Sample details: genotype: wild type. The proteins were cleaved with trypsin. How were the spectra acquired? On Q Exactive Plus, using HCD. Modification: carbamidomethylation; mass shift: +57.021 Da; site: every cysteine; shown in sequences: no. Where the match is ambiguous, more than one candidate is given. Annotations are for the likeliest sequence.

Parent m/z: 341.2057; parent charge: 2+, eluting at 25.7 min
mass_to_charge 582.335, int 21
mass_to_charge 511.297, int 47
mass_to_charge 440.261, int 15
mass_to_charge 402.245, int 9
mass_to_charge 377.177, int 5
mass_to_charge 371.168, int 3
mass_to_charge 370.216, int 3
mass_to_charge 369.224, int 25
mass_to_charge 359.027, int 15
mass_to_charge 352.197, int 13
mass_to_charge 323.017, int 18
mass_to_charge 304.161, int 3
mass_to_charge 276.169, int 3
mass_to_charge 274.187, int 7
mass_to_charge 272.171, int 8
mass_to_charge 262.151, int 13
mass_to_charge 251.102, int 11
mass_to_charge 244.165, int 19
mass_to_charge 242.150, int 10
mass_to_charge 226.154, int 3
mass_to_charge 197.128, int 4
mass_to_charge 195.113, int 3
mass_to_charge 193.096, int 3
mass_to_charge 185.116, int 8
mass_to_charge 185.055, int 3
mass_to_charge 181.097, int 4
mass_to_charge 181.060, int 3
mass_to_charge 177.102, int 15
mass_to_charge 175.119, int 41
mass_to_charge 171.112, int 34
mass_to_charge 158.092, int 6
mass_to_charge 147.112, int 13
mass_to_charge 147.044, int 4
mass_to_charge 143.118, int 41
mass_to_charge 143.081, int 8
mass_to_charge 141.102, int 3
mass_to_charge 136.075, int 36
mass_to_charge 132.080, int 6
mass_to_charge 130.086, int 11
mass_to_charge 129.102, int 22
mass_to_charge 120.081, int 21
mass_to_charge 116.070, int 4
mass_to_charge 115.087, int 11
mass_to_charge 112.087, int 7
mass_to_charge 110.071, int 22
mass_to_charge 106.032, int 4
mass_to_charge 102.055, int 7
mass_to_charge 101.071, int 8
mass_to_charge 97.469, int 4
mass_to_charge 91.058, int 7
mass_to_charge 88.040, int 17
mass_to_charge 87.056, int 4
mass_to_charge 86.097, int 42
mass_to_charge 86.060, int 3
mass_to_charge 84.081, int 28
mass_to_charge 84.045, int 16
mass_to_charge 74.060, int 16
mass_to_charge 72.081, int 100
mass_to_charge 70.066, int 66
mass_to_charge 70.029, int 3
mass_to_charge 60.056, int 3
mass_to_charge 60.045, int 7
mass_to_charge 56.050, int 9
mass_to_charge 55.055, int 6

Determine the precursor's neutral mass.
Taking the proton mass 1.00728 off the m/z and then multiplying by 2 gives 680.397 Da.

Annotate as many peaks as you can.
y1 +R 175.119, y2 +P 272.171, y3 +P 369.224, y4 +A 440.261, y5 +A 511.297, y6 +A 582.335, b2 +VA 171.112, b3 +A 242.150, y1-17 158.092, y3-17 352.197, a2 143.118, internal-AA-28 115.087, internal-AA 143.081, internal-PP 195.113, P immonium 70.066, V immonium 72.081, R-17 immonium 112.087

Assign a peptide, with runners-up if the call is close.
VAAAPPR (confidence 99%)

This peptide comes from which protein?
Cdc42 effector protein 4 (Cdc42ep4, Q9JM96), residues 324 to 330.

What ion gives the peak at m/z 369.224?
It is y3 at m/z 369.224: the last 3 residues (PPR), charge 1+.

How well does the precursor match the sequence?
The error is -0.2 ppm, given a calculated m/z of 341.2058.

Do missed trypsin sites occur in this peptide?
Count: 0.